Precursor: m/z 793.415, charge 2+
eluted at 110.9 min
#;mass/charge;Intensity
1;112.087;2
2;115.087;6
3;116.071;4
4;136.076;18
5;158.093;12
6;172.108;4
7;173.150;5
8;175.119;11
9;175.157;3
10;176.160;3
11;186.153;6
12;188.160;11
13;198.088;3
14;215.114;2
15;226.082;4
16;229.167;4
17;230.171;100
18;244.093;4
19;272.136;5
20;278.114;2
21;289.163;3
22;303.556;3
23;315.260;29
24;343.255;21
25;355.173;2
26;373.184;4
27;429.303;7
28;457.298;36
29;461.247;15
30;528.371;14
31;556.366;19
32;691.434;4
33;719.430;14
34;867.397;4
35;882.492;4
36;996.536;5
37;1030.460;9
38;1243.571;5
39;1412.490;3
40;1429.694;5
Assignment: (tmt)-INVYYNEATGGR
Certainty: 99%
Molecular formula: C67[13C]4H109N18[15N]O22 | Calculated mass: 1584.8099 Da | Neutral mass: 1584.815 Da
Peaks accounted for:
- y1, 175.119
- y3, 289.163
- y5, 461.247
- y8, 867.397
- y9, 1030.460
- y11, 1243.571
- b1, 343.255
- b2, 457.298
- b3, 556.366
- b4, 719.430
- b5, 882.492
- b6, 996.536
- y1-NH3, 158.093
- y2-NH3, 215.114
- y3-NH3, 272.136
- y4-NH3, 373.184
- a1, 315.260
- a2, 429.303
- a3, 528.371
- a4, 691.434
- internal-NE-H2O, 226.082
- internal-NE, 244.093
- internal-YN, 278.114
- Imm-R-NH3, 112.087
- Imm-Y, 136.076
- cleaved tag, 230.171

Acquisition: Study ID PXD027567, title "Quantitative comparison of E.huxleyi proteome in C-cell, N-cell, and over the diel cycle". Organism of origin: Emiliania huxleyi. Quantitative TMT proteomics of whole-cell Emiliania huxleyi proteome over a 24 hour light/dark cycle, and comparing calcifying C-cells with non-calcifying N-cells. The design samples time points across the diel cycle. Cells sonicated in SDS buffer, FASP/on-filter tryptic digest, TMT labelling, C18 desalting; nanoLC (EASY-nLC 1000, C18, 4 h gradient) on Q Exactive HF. Enzyme: trypsin. Note that the data were acquired on Q Exactive HF with HCD fragmentation.